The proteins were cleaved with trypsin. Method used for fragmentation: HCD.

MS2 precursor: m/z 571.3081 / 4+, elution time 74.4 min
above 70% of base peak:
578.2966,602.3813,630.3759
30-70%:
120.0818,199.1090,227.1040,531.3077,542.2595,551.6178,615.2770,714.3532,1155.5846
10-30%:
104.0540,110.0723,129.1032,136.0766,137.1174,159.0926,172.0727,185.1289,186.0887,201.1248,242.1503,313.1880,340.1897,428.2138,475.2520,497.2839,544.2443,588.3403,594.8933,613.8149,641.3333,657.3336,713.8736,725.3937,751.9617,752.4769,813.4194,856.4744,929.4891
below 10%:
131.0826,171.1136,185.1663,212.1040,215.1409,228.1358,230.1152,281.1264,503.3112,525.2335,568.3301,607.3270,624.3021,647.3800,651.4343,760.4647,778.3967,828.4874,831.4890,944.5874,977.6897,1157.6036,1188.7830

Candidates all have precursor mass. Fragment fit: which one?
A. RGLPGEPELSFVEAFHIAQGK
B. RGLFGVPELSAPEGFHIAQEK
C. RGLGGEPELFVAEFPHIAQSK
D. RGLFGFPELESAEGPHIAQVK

The answer is B. Counting the matched b and y ions gives 1 for A, 14 for B, 0 for C and 1 for D.

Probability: 99%
Peaks accounted for: 630.38: b6+, 602.38: a6+, 578.30: y10++, 531.31: b5+, 120.08: immonium F, 1155.58: y10+, 551.62: y15+++, 313.19: int(IAQ), 856.47: b8+, 110.07: immonium H, 657.33: y12++, 713.87: y13++, 613.81: y11++, 475.25: y4+, 340.19: int(PEL), 129.10: y1-H2O+, 929.49: y8+, 588.34: y5+, 725.39: y6+, 778.40: y14++, 503.31: a5+